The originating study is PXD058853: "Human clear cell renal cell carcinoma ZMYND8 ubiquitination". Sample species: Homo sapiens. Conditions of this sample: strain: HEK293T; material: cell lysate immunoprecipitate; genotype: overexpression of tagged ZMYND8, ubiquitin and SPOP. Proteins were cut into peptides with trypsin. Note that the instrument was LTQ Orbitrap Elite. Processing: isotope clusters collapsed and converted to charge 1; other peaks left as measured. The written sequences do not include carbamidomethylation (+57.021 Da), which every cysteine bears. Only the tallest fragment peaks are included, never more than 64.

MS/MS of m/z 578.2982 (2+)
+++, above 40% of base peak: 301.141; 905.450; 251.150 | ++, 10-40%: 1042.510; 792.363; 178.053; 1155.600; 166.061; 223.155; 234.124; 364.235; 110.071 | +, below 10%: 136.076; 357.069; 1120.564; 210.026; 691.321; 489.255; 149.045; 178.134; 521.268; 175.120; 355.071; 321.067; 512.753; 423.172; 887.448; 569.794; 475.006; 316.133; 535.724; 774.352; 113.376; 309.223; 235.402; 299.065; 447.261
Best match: LHLTSDQWR - very strong, 99%
Precursor error: -1.2 ppm; Share of listed intensity explained: 54%; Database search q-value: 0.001; Neutral mass: 1154.582 Da; Order not fixed by the main ion series: S5-D6, Q7-W8
Peak assignments:
- 175.120: y1+
- 489.255: y3+
- 691.321: y5+
- 792.363: y6+
- 905.450: y7+
- 1042.510: y8+
- 251.150: b2+
- 364.235: b3+
- 774.352: y6-H2O+
- 887.448: y7-H2O+
- 512.753: y8-H2O++
- 223.155: a2+
- 569.794: p-NH3++
- 1155.600: p+
- 110.071: imm H